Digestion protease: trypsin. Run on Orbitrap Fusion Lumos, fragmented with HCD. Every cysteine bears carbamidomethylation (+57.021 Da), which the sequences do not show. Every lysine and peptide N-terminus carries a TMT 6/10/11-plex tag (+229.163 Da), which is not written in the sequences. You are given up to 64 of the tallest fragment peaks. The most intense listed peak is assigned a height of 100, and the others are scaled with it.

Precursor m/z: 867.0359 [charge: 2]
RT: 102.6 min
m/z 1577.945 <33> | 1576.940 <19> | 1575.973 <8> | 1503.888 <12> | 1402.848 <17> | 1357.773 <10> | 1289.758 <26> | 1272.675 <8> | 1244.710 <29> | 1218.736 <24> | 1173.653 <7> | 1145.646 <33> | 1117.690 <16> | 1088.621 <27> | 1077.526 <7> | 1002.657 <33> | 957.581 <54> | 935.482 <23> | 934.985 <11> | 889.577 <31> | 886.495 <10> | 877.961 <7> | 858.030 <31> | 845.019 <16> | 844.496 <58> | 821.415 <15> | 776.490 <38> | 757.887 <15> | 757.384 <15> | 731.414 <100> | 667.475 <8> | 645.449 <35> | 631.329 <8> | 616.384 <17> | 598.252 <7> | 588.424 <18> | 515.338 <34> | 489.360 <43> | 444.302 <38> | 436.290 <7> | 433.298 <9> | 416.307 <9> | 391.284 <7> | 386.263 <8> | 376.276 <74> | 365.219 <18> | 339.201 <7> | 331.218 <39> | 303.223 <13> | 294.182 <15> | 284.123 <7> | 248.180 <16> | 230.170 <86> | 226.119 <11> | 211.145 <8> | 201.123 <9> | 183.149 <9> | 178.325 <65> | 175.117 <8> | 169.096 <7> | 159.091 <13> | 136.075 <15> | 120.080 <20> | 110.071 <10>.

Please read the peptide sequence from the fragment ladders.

Precursor: m/z 867.0359; charge: 2+; neutral mass: 1732.057 Da.

Series: y; read from: C-terminus; start: water plus a proton (19.018):
y1 376.276: +357.258 = K(+229.16)
y2 489.360: +113.084 = L/I
y3 588.424: +99.064 = V
y4 645.449: +57.025 = G
y5 776.490: +131.041 = M
y6 889.577: +113.087 = L/I
y7 1002.657: +113.080 = L/I
y8 1117.690: +115.033 = D
y9 1218.736: +101.046 = T
y10 1289.758: +71.022 = A
y11 1402.848: +113.090 = L/I
From the end of the y ladder to the whole peptide (MH+): 330.22 = T with the terminal +229.16

In the b series, reading runs from the N-terminus and begins at a proton (1.007):
b1 331.218: +330.211 = T with the terminal +229.16
b2 444.302: +113.084 = L/I
b3 515.338: +71.036 = A
b4 616.384: +101.046 = T
b5 731.414: +115.030 = D
b6 844.496: +113.082 = L/I
b7 957.581: +113.085 = L/I
b8 1088.621: +131.040 = M
b9 1145.646: +57.025 = G
b10 1244.710: +99.064 = V
From the last b ion to the whole peptide (MH+, less water): 470.34 = possibly K(+229.16) + L/I (order not shown)

Peptide matched to the spectrum: TLATDILMGVLK, computed mass 1732.057 Da. Telling L from I takes more than these masses.

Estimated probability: 0.99
Fragment ions: 230.170 (whole tag), 303.223 (a1), 331.218 (b1), 376.276 (y1), 416.307 (a2), 444.302 (b2), 489.360 (y2), 515.338 (b3), 588.424 (y3), 616.384 (b4), 645.449 (y4), 731.414 (b5), 776.490 (y5), 844.496 (b6), 858.030 (precursor-H2O 2+), 889.577 (y6), 957.581 (b7), 1002.657 (y7), 1088.621 (b8), 1117.690 (y8), 1145.646 (b9), 1218.736 (y9), 1244.710 (b10), 1289.758 (y10), 1402.848 (y11)